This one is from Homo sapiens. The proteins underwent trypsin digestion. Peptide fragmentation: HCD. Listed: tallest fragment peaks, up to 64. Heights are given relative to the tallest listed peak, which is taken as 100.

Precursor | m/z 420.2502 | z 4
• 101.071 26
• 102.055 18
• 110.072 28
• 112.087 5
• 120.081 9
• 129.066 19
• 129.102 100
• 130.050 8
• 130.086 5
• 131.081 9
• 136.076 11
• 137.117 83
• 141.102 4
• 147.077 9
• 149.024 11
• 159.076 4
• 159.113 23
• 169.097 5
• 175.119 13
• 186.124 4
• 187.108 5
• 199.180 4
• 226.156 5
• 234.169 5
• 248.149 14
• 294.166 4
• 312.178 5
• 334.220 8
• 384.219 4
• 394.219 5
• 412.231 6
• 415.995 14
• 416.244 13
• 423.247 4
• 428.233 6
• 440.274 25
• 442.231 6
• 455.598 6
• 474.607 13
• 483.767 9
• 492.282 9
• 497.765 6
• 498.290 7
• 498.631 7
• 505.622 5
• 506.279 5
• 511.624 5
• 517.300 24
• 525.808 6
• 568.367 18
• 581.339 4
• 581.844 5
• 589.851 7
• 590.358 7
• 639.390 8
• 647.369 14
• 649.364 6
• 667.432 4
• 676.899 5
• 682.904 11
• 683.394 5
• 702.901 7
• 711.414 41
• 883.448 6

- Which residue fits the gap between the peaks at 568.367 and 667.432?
  The step is 99.065; valine (V) has residue mass 99.068 and matches it.

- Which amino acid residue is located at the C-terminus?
  Residue: lysine (K).

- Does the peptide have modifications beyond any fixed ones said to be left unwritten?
  No.

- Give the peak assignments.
  110.072 = H immonium, 112.087 = R-NH3 immonium, 120.081 = b3-H2O(2+), 129.102 = y1-H2O, 130.086 = y1-NH3, 169.097 = b2-NH3, 186.124 = b2, 334.220 = y5(2+), 415.995 = parent-NH3(4+), 416.244 = parent-NH3(4+)+i, 423.247 = y3-NH3, 440.274 = y3, 455.598 = y11(3+), 474.607 = y12(3+), 497.765 = b10-NH3(2+), 498.290 = y13(3+), 506.279 = b10(2+), 517.300 = y14(3+), 568.367 = y4, 581.339 = y9-NH3(2+), 581.844 = y9-NH3(2+)+i, 589.851 = y9(2+), 590.358 = y9(2+)+i, 639.390 = y10(2+), 667.432 = y5, 682.904 = y11(2+), 702.901 = y12-NH3(2+), 711.414 = y12(2+)

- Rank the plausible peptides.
  KGAGSVFRAHVKHRK
Match confidence: secure, 99%
Competing matches: n/a

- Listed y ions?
  y3, y4, y5, y9, y10, y11, y12, y13 and y14.

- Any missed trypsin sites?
  4; cleavage was missed after K1, R8, K12 and R14.